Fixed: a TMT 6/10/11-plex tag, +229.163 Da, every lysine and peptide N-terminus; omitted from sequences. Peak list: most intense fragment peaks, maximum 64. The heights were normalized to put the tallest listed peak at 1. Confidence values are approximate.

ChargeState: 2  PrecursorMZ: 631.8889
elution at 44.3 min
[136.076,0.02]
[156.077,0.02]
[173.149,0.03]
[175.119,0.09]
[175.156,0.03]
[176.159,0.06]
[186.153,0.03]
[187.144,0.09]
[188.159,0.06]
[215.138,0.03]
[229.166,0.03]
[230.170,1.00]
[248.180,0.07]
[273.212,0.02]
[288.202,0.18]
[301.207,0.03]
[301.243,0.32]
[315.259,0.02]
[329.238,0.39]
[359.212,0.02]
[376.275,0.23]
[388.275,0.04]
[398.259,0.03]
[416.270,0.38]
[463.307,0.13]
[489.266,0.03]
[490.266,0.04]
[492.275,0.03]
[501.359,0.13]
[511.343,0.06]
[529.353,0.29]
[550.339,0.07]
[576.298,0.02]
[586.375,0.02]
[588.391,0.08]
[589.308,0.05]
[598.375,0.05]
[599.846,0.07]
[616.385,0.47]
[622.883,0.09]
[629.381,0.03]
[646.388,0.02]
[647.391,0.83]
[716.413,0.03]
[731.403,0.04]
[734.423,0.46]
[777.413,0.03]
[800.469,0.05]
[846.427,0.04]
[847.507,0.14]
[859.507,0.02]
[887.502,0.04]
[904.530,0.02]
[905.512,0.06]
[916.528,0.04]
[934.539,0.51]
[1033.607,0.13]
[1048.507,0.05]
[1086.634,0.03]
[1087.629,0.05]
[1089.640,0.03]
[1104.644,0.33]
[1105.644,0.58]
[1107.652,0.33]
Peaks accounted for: y1 (376.275), y2 (463.307), y3 (550.339), y4 (647.391), y5 (734.423), y6 (847.507), y7 (934.539), b1 (329.238), b2 (416.270), b3 (529.353), b4 (616.385), b6 (800.469), b7 (887.502), y4-H2O (629.381), y5-H2O (716.413), y7-H2O (916.528), b2-H2O (398.259), b3-H2O (511.343), b4-H2O (598.375), a1 (301.243), a2 (388.275), a3 (501.359), a4 (588.391), a7 (859.507), parent-H2O++ (622.883), cleaved tag (230.170)
Peptide: VSLSPSSK [0.99]
Chemical formula: C50[13C]8H101N11[15N]2O17
Calculated mass: 1261.7647 Da
Precursor error: -1.2 ppm
Intensity explained: 68%
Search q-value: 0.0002
Residues the ladder does not order: none

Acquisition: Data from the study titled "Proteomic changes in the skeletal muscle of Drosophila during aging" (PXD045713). The biological source of the sample is Drosophila melanogaster. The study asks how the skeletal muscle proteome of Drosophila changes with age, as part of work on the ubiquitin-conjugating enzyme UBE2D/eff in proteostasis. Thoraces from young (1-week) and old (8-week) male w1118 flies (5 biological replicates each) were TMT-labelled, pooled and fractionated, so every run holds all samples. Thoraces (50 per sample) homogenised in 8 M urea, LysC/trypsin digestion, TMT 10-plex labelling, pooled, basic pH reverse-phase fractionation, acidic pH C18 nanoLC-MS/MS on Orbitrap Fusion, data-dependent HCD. Sample conditions: run type: fraction series; strain: w1118; material: thorax (skeletal muscle), male; mixed conditions: age 1 week and 8 weeks; fraction: 2. Digestion: trypsin. Which instrument and fragmentation? Orbitrap Fusion and HCD.